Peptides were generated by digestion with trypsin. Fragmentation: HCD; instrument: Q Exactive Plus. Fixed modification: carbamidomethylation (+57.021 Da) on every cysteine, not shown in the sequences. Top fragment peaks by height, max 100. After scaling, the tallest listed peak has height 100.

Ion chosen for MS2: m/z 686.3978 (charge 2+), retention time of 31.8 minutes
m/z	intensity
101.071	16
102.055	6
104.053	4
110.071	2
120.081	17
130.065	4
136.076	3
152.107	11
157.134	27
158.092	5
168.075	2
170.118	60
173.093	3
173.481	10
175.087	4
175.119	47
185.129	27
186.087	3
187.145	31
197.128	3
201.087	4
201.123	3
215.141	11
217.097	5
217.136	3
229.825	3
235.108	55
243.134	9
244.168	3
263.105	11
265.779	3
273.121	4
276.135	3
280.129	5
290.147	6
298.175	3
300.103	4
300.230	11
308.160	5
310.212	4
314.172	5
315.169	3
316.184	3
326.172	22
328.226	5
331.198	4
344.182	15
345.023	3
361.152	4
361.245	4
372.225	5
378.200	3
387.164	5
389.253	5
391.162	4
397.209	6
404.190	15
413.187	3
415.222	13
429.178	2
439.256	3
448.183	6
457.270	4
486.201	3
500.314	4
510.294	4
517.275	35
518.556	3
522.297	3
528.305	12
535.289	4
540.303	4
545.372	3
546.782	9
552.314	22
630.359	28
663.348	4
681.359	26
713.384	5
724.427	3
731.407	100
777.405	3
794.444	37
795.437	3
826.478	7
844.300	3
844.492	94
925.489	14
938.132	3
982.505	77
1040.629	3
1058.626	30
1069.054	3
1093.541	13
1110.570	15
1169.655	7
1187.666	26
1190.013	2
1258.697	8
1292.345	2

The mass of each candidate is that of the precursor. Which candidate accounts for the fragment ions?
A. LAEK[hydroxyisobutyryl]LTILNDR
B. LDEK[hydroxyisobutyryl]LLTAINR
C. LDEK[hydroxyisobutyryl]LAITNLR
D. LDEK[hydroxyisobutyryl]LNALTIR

A - LAEK[hydroxyisobutyryl]LTILNDR. Series b and y, matched ions: 13 for A, 2 for B, 2 for C and 3 for D.

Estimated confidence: 90%
Peak labels:
ion	m/z
imm. E	102.06
a(2)	157.13
y(1)-NH3	158.09
internal AE-CO	173.09
y(1)	175.12
b(2)	185.13
internal LT-CO	187.15
internal LT-H2O	197.13
internal AE	201.09
internal LT	215.14
y(2)-NH3	273.12
y(2)	290.15
internal K[hydroxyisobutyryl]L-CO	300.23
b(3)	314.17
internal EK[hydroxyisobutyryl]-H2O	326.17
internal K[hydroxyisobutyryl]L	328.23
internal EK[hydroxyisobutyryl]	344.18
y(3)-NH3	387.16
internal AEK[hydroxyisobutyryl]-H2O	397.21
y(3)	404.19
internal AEK[hydroxyisobutyryl]	415.22
internal EK[hydroxyisobutyryl]L-H2O	439.26
internal EK[hydroxyisobutyryl]L	457.27
b(4)-H2O	510.29
y(4)	517.28
b(4)	528.31
y(5)	630.36
b(6)-H2O	724.43
y(6)	731.41
y(7)-H2O	826.48
y(7)	844.49
y(8)	1058.63
y(9)-H2O	1169.66
y(9)	1187.67
y(10)	1258.70